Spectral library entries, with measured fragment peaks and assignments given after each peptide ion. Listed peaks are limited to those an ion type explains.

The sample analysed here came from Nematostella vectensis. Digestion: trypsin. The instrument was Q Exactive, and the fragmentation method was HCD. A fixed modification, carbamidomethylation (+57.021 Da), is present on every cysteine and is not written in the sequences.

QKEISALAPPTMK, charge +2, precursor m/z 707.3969
101.072/8.1 = a1+
129.103/48.0 = y1-H2O+
130.087/4.7 = y1-NH3+
147.113/13.0 = y1+
173.129/9.2 = int(IS-CO)
201.124/5.6 = int(IS)
239.151/35.7 = b2-H2O+
240.135/30.0 = b2-NH3+
257.162/4.6 = b2+
278.153/9.1 = y2+
296.163/3.8 = int(PPT)
329.183/5.0 = b6++
368.196/6.6 = b3-H2O+
369.178/16.4 = b3-NH3+
386.205/16.0 = b3+
476.256/7.7 = y4+
481.280/5.4 = b4-H2O+
482.262/10.3 = b4-NH3+
555.298/8.9 = y5-H2O+
573.309/100.0 = y5+
639.354/3.4 = b6-H2O+
640.336/4.8 = b6-NH3+
643.370/4.3 = y12++
644.345/22.9 = y6+
698.393/33.0 = p-H2O++
752.433/4.1 = b7-H2O+
757.432/12.3 = y7+
823.471/13.2 = b8-H2O+
828.470/15.1 = y8+
841.481/5.1 = b8+
915.499/36.7 = y9+
1028.584/15.4 = y10+
1157.629/21.0 = y11+
Conf.: firm

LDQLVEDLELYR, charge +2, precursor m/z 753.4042
136.076/14.4 = imm. Y
175.120/27.6 = y1+
201.124/39.5 = a2+
229.119/43.9 = b2+
338.182/13.1 = y2+
357.178/94.0 = b3+
442.268/9.8 = a4+
451.268/16.6 = y3+
456.246/8.4 = int(DQLV)
470.264/15.8 = b4+
580.312/13.8 = y4+
630.339/14.7 = y10-H2O++
693.396/30.7 = y5+
808.423/31.0 = y6+
919.453/11.1 = y7-H2O+
937.466/100.0 = y7+
1036.534/92.8 = y8+
1149.619/35.8 = y9+
Conf.: firm

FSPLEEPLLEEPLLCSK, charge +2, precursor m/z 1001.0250
183.150/36.4 = int(PL-CO)
185.092/4.0 = int(SP)
207.114/3.8 = a2+
211.145/41.2 = int(PL)
215.140/6.6 = int(LE-CO)
234.145/8.8 = y2+
235.108/9.1 = b2+
243.135/8.4 = int(LE)
259.093/7.7 = int(EE)
298.177/4.0 = int(SPL)
314.150/11.2 = b3-H2O+
340.188/46.7 = int(PLE)
394.177/22.4 = y3+
417.251/8.6 = a4+
445.246/3.9 = b4+
453.270/3.8 = int(EPLL)
469.231/55.0 = int(PLEE)
507.260/10.8 = y4+
546.296/3.4 = a5+
556.269/13.5 = b5-H2O+
574.286/11.1 = b5+
582.313/8.1 = int(PLLEE)
685.321/8.2 = b6-H2O+
703.329/14.2 = b6+
717.399/39.8 = y6+
846.443/13.4 = y7+
883.971/13.7 = y15++
884.476/19.0 = y15++ M+1
975.485/21.5 = y8+
1088.572/12.8 = y9+
1201.660/3.4 = y10+
1298.708/100.0 = y11+
1427.748/21.7 = y12+
1556.788/12.2 = y13+
1557.790/12.7 = y13+ M+1
Conf.: firm